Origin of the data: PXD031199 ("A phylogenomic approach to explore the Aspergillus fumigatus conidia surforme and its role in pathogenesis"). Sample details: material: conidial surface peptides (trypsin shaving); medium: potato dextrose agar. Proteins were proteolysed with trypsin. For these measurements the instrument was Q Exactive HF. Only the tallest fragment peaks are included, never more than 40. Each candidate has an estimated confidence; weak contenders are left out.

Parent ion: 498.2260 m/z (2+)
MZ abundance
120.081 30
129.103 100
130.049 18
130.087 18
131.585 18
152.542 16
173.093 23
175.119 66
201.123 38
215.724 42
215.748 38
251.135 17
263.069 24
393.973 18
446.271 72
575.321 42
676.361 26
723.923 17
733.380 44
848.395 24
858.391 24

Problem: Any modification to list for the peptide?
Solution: Reportable modification: yes; oxidation on M1.

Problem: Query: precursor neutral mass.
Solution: 994.437 Da [(m/z − 1.00728) × 2].

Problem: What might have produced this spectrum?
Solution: {"M[+15.9949]DGTEGLTR": "99%"}

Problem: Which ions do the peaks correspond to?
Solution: 446.271 -> y4; 175.119 -> y1; 733.380 -> y7; 676.361 -> y6; 263.069 -> b2